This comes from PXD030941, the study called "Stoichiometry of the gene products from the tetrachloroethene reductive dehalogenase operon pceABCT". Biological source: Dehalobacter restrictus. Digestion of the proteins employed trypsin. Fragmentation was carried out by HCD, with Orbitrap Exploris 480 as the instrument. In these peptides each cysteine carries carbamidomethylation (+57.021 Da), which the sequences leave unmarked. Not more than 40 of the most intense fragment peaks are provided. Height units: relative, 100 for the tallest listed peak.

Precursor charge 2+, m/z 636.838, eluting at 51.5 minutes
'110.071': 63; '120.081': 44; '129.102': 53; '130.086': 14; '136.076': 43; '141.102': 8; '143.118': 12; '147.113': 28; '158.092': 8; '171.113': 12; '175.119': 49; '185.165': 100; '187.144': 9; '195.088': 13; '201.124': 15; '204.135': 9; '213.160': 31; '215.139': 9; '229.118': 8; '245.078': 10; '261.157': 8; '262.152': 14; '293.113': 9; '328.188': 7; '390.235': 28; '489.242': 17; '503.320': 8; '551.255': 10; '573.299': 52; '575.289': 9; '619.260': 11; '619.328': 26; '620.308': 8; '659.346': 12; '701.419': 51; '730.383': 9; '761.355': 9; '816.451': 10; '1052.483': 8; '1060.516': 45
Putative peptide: LVDEDPTISVGK - 99%
Mods: none
Formula: C55H93N13O21
Monoisotopic mass: 1271.6609 Da
Bonds covered: 8 of 11
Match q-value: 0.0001
Protein: Elongation factor G (GQ588_08695, A0A857DHC2)
Protein positions: 392-403
Organism: Dehalobacter restrictus
Precursor neutral mass: 1271.661 Da
Order not shown by the fragments: L1-V2, P6-T7, S9-V10
Fragment annotation: 129.102 = y1-H2O, 130.086 = y1-NH3, 147.113 = y1, 185.165 = a2, 204.135 = y2, 213.160 = b2, 328.188 = b3, 390.235 = y4, 503.320 = y5, 701.419 = y7, 816.451 = y8, 1060.516 = y10